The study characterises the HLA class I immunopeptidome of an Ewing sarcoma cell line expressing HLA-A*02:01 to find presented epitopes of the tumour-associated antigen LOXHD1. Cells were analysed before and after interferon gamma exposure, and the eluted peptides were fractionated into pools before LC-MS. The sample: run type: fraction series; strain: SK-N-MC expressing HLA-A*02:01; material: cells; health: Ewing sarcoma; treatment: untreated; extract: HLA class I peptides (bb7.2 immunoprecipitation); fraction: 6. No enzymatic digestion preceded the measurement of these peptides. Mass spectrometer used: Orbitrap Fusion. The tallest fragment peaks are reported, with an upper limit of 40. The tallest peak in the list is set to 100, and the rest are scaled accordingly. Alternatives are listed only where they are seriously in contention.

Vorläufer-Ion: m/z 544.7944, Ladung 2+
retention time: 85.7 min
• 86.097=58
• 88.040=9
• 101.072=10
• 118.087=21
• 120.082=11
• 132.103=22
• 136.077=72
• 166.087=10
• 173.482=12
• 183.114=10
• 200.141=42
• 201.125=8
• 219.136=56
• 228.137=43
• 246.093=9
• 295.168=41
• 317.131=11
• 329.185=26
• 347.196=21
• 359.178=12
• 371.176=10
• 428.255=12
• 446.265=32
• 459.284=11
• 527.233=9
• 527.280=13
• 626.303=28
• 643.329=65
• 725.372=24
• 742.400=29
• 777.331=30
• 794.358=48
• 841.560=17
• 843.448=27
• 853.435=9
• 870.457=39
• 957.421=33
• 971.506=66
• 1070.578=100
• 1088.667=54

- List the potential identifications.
  NLMNAVVQTV
Match confidence: firm, 99%
Could also be: nothing close

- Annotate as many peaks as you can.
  {"86.097": "Imm-L/I", "101.072": "Imm-Q", "118.087": "y1", "200.141": "a2", "201.125": "y2-18", "219.136": "y2", "228.137": "b2", "246.093": "MN internal", "317.131": "MNA internal", "329.185": "y3-18", "347.196": "y3", "359.178": "b3", "428.255": "y4-18", "446.265": "y4", "527.233": "b5-17", "626.303": "b6-17", "643.329": "b6", "725.372": "b7-17", "742.400": "b7", "843.448": "y8-18", "853.435": "b8-17", "870.457": "b8", "971.506": "b9"}

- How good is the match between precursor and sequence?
  The deviation from the calculated m/z of 544.7921 is +4.3 ppm.

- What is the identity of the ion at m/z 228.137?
  At m/z 228.137 the ion is b2, which denotes the first 2 residues (NL), charge 1+.

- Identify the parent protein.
  Catenin alpha-1 (CTNNA1, P35221), residues 824 to 833; the same sequence is also encoded elsewhere (other genes: 1).